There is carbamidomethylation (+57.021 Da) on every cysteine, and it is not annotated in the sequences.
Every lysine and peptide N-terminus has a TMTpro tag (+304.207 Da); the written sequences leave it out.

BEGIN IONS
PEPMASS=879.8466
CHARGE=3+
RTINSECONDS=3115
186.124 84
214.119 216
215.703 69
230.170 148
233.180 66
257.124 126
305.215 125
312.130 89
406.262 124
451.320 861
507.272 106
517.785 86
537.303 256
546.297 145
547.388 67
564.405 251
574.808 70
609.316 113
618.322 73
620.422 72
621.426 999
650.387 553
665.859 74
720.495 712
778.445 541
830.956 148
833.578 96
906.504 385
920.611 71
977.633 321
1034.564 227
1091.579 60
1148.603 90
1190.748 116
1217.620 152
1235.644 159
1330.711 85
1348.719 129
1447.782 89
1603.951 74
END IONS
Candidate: TMIQQQGGSIVNVGSIVGLK 99%
Monoisotopic mass: 2636.5181 Da
Mass error: -0.0 ppm
Backbone bonds with an ion: 18 of 19
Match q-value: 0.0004
Protein: 3-oxoacyl-[acyl-carrier-protein] reductase (CBR4, Q8N4T8)
Residues: 121-140
Organism: Homo sapiens
Observed mass: 2636.518 Da
Order not shown by the fragments: N12-V13
Fragment annotation:
- y3+, 621.43
- y1+, 451.32
- y4+, 720.50
- b3+, 650.39
- b4+, 778.45
- b5+, 906.50
- y7+, 977.63
- b2+, 537.30
- y2+, 564.41
- b6+, 1034.56
- internal-VN, 214.12
- b9+, 1235.64
- b9-H2O+, 1217.62
- b10+, 1348.72
- internal-QQ, 257.12
- intact tag, 305.22
- b1+, 406.26
- y9+, 1190.75
- y5+, 833.58
- b8+, 1148.60
- b11+, 1447.78
- b10-H2O+, 1330.71
- internal-VN-CO, 186.12
- y6+, 920.61
- b7+, 1091.58

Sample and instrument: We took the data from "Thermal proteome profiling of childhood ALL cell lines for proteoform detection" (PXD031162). Sample organism: Homo sapiens. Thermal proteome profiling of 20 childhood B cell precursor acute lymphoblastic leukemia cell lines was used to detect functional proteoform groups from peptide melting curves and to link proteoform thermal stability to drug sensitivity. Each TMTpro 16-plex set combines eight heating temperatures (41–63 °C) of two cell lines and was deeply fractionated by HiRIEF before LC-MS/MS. For digestion, trypsin was used. MS2 spectra: HCD, acquired on Q Exactive HF.